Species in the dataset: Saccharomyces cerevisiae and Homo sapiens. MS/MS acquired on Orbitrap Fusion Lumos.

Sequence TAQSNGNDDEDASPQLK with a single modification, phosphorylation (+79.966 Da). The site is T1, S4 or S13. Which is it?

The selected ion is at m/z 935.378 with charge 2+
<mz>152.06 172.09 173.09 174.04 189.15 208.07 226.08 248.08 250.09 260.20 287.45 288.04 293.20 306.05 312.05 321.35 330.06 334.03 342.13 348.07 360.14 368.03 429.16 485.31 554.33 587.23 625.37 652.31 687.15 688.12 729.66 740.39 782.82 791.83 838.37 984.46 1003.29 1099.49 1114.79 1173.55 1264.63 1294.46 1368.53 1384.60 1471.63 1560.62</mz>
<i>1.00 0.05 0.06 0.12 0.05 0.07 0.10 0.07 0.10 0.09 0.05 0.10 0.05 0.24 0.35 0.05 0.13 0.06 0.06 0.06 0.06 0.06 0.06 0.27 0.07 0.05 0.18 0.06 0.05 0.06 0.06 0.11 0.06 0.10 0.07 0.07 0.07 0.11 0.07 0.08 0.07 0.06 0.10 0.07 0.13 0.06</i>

Take y5 at 652.31, y7 at 838.37 and y12 at 1368.53: this evidence fits S13 and not S4. The site that agrees with b2 at 173.09, y7 at 838.37 and y12 at 1368.53 is S13 and not T1. Modification site S13, peptide TAQSNGNDDEDAS(ph)PQLK.

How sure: 0.99
Interpreted peaks:
b2: 173.09
y2: 260.20
y4: 485.31
y5-H3PO4: 554.33
y6-H3PO4: 625.37
y5: 652.31
y7-H3PO4: 740.39
y7: 838.37
y9-H3PO4: 984.46
y10-H3PO4: 1099.49
y12: 1368.53
y13-H3PO4: 1384.60
y14-H3PO4: 1471.63